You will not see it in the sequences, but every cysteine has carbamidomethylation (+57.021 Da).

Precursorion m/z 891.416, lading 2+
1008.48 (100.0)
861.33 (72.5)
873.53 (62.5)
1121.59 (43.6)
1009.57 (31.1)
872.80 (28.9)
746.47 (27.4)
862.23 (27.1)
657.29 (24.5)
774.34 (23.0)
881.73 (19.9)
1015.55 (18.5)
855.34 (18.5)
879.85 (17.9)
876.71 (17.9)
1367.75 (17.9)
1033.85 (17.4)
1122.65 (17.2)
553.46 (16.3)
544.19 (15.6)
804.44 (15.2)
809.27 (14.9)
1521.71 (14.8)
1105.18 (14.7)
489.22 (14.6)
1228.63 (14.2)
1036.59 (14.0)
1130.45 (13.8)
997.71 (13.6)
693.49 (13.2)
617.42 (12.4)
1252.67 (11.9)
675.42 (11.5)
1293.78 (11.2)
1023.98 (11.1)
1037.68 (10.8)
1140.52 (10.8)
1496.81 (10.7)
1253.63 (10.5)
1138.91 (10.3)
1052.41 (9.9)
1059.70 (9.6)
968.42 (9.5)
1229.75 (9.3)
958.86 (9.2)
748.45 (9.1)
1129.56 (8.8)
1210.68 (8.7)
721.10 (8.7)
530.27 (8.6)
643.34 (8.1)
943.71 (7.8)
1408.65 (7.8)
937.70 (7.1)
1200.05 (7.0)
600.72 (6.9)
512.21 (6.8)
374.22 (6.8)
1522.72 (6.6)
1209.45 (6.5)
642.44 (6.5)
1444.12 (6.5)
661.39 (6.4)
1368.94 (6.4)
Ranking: {"VSVEDMLFDEQDINK": 0.99}
Mods: none | Elemental formula: C76H120N18O29S | Calculated mass: 1780.8189 Da | Matched intensity: 50% | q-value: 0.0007 | Measured neutral mass: 1780.817 Da | Residues the ladder does not order: V1-V3, N14-K15
Fragment ions: 374.22 is y3, 489.22 is y4, 512.21 is b5-H2O, 530.27 is b5, 617.42 is y5, 643.34 is b6-H2O, 661.39 is b6, 746.47 is y6, 774.34 is b7, 861.33 is y7, 862.23 is y7 isotope, 1008.48 is y8, 1009.57 is y8 isotope, 1036.59 is b9, 1037.68 is b9 isotope, 1121.59 is y9, 1122.65 is y9 isotope, 1252.67 is y10, 1253.63 is y10 isotope, 1293.78 is b11, 1367.75 is y11, 1368.94 is y11 isotope, 1408.65 is b12, 1496.81 is y12, 1521.71 is b13, 1522.72 is b13 isotope

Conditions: This sample is of Arabidopsis thaliana origin. The proteins underwent trypsin digestion. Tandem mass spectra were obtained on LTQ Orbitrap Velos. Fragment m/z values are accurate only to about 0.5.